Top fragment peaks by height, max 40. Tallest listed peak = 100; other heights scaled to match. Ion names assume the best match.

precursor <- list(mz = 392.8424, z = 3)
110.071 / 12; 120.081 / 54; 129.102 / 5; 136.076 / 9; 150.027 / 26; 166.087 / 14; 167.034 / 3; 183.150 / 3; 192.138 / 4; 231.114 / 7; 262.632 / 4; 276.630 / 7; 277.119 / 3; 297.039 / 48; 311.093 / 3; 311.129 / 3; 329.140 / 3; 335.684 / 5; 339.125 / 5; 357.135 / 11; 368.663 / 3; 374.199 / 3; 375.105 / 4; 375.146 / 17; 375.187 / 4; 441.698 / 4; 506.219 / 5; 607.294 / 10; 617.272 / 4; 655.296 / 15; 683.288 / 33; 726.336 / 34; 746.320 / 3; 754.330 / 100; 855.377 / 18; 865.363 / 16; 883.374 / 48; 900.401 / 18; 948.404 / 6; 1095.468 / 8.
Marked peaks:
- 166.087: y1
- 276.630: b4++
- 683.288: b5
- 754.330: b6
- 883.374: b7
- 506.219: b8++
- 277.119: y2-NH3
- 368.663: b6-H2O++
- 865.363: b7-H2O
- 655.296: a5
- 726.336: a6
- 855.377: a7
- 110.071: H immonium
- 120.081: F immonium
Candidate: HEREMAEQF
Reliability: firm, 99%
Mods: none | Formula: C49H73N15O17S | From protein: FAS-associated factor 1 (FAF1, Q9UNN5) | Position in protein: 529-537 | Organism: Homo sapiens | Observed mass: 1175.505 Da | Residues the ladder does not order: H1-E4

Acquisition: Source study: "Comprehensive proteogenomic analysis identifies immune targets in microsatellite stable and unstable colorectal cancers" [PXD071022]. This sample is of Homo sapiens origin. Sample conditions: material: primary tumor tissue (large intestine); clinical group: colorectal adenocarcinoma; extract: HLA class I peptides (W6/32 immunoprecipitation). The peptides went into the measurement without being digested by a protease. Instrument for these spectra: Orbitrap Ascend.